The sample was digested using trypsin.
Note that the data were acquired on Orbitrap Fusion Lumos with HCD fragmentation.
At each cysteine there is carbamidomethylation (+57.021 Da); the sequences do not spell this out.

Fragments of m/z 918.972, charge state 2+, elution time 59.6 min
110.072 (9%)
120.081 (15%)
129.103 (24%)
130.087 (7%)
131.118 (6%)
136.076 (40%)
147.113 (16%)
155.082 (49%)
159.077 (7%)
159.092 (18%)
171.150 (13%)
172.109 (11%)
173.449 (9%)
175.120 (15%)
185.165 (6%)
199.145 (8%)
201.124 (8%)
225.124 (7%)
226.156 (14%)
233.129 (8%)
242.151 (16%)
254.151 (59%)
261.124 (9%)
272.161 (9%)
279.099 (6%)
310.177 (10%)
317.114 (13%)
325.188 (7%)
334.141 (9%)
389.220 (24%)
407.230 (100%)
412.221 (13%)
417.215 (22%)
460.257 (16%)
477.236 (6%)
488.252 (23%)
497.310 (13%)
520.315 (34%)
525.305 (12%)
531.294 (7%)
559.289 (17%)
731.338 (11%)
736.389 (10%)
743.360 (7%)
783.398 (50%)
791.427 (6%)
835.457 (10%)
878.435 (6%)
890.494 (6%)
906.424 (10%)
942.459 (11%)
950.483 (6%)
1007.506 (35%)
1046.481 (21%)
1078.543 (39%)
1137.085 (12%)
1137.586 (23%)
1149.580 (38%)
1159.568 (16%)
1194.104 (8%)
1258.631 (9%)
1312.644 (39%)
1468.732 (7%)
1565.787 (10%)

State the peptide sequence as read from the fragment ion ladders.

Since the precursor at m/z 918.972 has charge 2+, its neutral mass is 1835.929 Da.

The y ions, taken from the C-terminus, build up from water plus a proton (19.018):
y1 147.113: +128.095 = K
y2 310.177: +163.064 = Y
y3 407.230: +97.053 = P
y4 520.315: +113.085 = L/I
y6 736.389: +216.074 = a gap that fits D + T, or E + S (order open)
y7 835.457: +99.068 = V
y8 950.483: +115.026 = D
y9 1007.506: +57.023 = G
y10 1078.543: +71.037 = A
y11 1149.580: +71.037 = A
y12 1312.644: +163.064 = Y
y(n) 1468.732: +156.088 = a gap that fits R, or G + V (order open)
y(n) 1565.787: +97.055 = P
The gap from the last y ion to the whole peptide (MH+) is 271.15, which corresponds to an unassigned stretch

In the b series, reading runs from the N-terminus and begins at a proton (1.007):
b2 159.077: +158.070 = a gap that fits A + S, or G + T (order open)
b3 272.161: +113.084 = L/I
b(n) 525.305: +253.144 = a gap that fits P + R (order open)

So far the sequence reads [158.070 Da]LP[156.088 Da]YAAGDV[216.074 Da]LPYK, with masses in place of the unread parts. Any L could be I.

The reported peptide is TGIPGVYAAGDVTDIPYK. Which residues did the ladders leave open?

Gap 158.070 -> TG (158.069)
Gap 156.088 -> GV (156.090)
Gap 216.074 -> TD (216.075)
Calculated mass 1835.931 Da; observed 1835.929 Da.

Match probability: 0.99
Identified fragments:
- y1 +K, 147.113
- y2 +Y, 310.177
- y3 +P, 407.230
- y4 +I, 520.315
- y6 +TD, 736.389
- y7 +V, 835.457
- y8 +D, 950.483
- y9 +G, 1007.506
- y10 +A, 1078.543
- y11 +A, 1149.580
- y12 +Y, 1312.644
- y14 +GV, 1468.732
- y15 +P, 1565.787
- y15²⁺, 783.398
- b2 +TG, 159.077
- b3 +I, 272.161
- b6 +PGV, 525.305
- y1-H2O, 129.103
- y1-NH3, 130.087
- y3-H2O, 389.220
- b3-H2O, 254.151
- a6, 497.310
- int PG, 155.082
- int VT, 201.124
- int PY-CO, 233.129
- int PY, 261.124
- int GIPG, 325.188
- int PGVY, 417.215
- int PGVYA, 488.252
- int PGVYAA, 559.289
- Y immonium, 136.076